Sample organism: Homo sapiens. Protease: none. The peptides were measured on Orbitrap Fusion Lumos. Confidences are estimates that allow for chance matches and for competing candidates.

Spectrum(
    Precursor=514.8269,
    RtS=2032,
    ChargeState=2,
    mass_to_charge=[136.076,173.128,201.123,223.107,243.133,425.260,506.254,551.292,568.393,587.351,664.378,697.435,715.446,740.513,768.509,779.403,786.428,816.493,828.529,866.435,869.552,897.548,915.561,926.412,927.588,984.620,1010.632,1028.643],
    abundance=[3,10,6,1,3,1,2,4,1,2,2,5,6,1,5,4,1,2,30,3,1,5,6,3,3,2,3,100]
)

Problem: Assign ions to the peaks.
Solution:
- 587.351: y5
- 715.446: y6
- 828.529: y7
- 201.123: b2
- 768.509: b7
- 897.548: b8
- 243.133: y2-H2O
- 697.435: y6-H2O
- 173.128: a2
- 740.513: a7
- 869.552: a8
- 1028.643: parent

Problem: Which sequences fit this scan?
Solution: TVLKRAVEL
Probability correct: 0.99

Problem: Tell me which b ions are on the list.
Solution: b2, b7 and b8.

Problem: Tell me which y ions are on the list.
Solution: y5, y6 and y7.

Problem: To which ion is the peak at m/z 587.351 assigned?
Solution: Ion y5 is the peak at m/z 587.351: the last 5 residues (RAVEL), charge 1+.

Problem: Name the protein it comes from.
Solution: MIT domain-containing protein 1 (MITD1, Q8WV92), residues 17 to 25.